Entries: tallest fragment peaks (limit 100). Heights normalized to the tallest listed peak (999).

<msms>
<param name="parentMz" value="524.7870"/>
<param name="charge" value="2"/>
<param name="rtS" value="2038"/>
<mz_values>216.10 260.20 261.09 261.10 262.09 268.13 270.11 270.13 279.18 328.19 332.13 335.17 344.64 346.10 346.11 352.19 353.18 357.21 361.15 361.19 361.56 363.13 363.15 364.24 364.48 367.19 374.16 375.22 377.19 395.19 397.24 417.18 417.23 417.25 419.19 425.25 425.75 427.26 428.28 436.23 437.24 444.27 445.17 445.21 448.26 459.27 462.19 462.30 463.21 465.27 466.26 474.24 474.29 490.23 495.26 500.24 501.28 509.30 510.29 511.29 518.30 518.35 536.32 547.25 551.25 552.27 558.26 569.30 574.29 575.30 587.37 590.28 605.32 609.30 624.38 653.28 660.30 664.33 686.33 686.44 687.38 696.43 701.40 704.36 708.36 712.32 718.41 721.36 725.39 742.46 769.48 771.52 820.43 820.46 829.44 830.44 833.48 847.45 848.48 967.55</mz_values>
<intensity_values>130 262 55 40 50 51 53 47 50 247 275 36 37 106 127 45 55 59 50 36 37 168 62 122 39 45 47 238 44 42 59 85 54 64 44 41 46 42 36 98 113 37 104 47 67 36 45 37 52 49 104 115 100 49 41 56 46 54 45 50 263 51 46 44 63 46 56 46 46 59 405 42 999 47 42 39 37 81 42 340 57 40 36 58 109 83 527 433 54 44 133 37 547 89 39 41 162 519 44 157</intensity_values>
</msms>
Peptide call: TNM[Oxidation]VIVDIK
Confidence: probable
Other candidates: TNM[Oxidation]VLVDIK - outside chance
Mass alone cannot separate the I and L versions.
Calculated monoisotopic mass: 1047.5634 Da
Error: -3.8 ppm
Explained intensity: 25%
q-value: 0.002
Order not fixed by the main ion series: T1-N2, I8-K9
Interpreted peaks for the leading candidate: 260.20 -> y2 | 375.22 -> y3 | 474.29 -> y4 | 587.37 -> y5 | 686.44 -> y6 | 833.48 -> y7 | 417.25 -> y7^2+ | 216.10 -> b2 | 363.13 -> b3 | 462.19 -> b4 | 357.21 -> y3-H2O | 769.48 -> y7-CH4SO | 346.11 -> b3-NH3 | 445.17 -> b4-NH3 | 511.29 -> b5-CH4SO | 558.26 -> b5-NH3 | 725.39 -> b7-CH4SO | 361.15 -> int(NM[Oxidation]V) | 474.24 -> int(NM[Oxidation]VI)

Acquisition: Experimental condition: extract: PBS wash with protease inhibitors. Proteolytic enzyme: trypsin. The data come from timsTOF Pro.